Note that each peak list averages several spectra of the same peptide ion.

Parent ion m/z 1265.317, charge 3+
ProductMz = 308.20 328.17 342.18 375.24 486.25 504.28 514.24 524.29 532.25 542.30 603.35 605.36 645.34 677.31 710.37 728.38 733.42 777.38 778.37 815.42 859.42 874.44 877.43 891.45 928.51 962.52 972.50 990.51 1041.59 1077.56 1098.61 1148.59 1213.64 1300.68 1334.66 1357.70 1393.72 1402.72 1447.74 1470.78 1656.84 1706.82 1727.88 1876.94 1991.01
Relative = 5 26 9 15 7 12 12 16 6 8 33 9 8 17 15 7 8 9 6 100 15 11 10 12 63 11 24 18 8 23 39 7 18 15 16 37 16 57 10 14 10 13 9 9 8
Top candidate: TLPMVWYVPPLSPIQSAADAGELGSN[Deamidated]GILPDVESLR [fairly high]
Mods: deamidation on N26
Explained intensity: 77%
Bonds covered: 16 of 35
Taxon: Escherichia coli
Residues whose order the peaks leave open: T1-V5, Y7-V8, P9-D19, G21-E22, P30-D31, S34-R36
Peak annotations: 375.24 [y_3] | 504.28 [y_4] | 603.35 [y_5] | 815.42 [y_7] | 928.51 [y_8] | 1041.59 [y_9] | 1098.61 [y_10] | 1213.64 [y_11] | 1300.68 [y_12] | 1357.70 [y_13] | 1470.78 [y_14] | 1656.84 [y_16] | 1727.88 [y_17] | 1402.72 [y_28++] | 542.30 [b_5] | 728.38 [b_6] | 990.51 [b_8] | 1393.72 [y_28-H2O++] | 524.29 [b_5-H2O] | 710.37 [b_6-H2O] | 972.50 [b_8-H2O] | 962.52 [a_8] | 308.20 [PPL internal] | 328.17 [PMV internal] | 342.18 [LPM internal] | 514.24 [PMVW internal] | 605.36 [PPLSPI internal] | 677.31 [PMVWY internal]

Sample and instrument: Sample from Escherichia coli. MS2 fragmentation method: HCD.